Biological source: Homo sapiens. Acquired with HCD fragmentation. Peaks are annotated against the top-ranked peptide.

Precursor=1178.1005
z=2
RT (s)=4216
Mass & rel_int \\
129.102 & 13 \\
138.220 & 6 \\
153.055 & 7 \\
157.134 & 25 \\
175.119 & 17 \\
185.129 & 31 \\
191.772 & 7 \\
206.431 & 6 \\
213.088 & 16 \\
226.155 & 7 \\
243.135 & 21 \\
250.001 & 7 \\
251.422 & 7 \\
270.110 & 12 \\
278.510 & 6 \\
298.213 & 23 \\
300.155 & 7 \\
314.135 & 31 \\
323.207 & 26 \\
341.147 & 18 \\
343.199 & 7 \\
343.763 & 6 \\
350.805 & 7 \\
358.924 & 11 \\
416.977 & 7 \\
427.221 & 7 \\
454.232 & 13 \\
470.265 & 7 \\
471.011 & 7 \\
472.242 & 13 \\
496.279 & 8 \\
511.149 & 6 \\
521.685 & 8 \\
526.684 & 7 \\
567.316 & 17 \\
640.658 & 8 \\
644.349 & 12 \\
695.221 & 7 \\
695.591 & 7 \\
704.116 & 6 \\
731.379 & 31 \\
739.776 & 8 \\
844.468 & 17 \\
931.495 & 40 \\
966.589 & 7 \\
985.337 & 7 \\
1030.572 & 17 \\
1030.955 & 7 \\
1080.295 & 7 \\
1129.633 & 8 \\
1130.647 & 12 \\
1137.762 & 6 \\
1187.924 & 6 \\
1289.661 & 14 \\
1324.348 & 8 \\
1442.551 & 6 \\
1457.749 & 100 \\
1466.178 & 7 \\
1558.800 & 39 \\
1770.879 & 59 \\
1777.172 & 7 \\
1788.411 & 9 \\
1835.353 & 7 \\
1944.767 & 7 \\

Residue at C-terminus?
R = arginine.

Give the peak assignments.
y14: 1457.749
y17: 1770.879
y9: 931.495
y15: 1558.800
b2: 185.129
int(TPD): 314.135
y7: 731.379
a2: 157.134
b3: 298.213
int(LE): 243.135
y1: 175.119
y8: 844.468
y10: 1030.572
b6-H2O: 567.316
int(PD): 213.088
y12: 1289.661
y6: 644.349
y11: 1129.633
int(LEG): 300.155

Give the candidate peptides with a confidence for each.
1) ALLEGTPDTPAC(cam)VVSLSGNQAVR [almost certain]

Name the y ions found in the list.
y1, y6, y7, y8, y9, y10, y11, y12, y14, y15 and y17.

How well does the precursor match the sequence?
Taking 1178.1023 as the calculated m/z, the error equals -1.5 ppm.

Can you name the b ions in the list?
b2 and b3.

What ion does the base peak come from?
m/z 1457.749: y14, the last 14 residues (PACVVSLSGNQAVR), charge 1+.